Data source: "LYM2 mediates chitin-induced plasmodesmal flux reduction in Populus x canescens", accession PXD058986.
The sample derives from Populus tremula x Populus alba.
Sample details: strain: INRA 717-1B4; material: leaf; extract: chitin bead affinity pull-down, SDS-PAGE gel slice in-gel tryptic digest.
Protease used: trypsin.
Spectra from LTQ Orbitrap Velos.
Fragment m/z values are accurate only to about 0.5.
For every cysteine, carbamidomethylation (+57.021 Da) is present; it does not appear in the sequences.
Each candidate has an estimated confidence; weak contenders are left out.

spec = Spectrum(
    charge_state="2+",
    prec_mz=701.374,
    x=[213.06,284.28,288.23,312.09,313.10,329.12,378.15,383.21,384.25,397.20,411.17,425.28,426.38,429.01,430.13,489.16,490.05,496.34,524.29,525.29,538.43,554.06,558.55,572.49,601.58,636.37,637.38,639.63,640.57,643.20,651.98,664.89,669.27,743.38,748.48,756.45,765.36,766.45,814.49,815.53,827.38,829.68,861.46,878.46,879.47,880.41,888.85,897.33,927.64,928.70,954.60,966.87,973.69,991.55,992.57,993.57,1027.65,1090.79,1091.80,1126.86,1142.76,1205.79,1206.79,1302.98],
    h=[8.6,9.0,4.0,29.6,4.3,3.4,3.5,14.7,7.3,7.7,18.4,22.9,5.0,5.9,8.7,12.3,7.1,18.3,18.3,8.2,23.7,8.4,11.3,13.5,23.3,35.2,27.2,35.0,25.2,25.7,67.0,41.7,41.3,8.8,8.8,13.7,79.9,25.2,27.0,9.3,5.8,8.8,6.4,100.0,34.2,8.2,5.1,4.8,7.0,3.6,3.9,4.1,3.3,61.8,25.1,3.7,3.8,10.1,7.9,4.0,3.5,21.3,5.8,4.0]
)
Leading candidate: VPDVILEM[+15.9949]NSLR (prob. 99%)
Modified residues: oxidation on M8 | Formula: C60H104N16O20S | Share of listed intensity explained: 56% | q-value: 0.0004 | Precursor neutral mass: 1400.733 Da | Order taken from the database: L11-R12
Peaks accounted for: 284.28 [a3]; 288.23 [y2]; 312.09 [b3]; 383.21 [a4 or y6++]; 411.17 [b4]; 489.16 [y4]; 496.34 [a5 or y8++]; 524.29 [b5]; 525.29 [b5 isotope]; 636.37 [y5]; 651.98 [y11++]; 748.48 [b7-H2O]; 765.36 [y6]; 766.45 [b7]; 861.46 [y7-NH3]; 878.46 [y7]; 879.47 [y7 isotope]; 991.55 [y8]; 992.57 [y8 isotope]; 1027.65 [b9]; 1090.79 [y9]; 1091.80 [y9 isotope]; 1205.79 [y10]; 1206.79 [y10 isotope]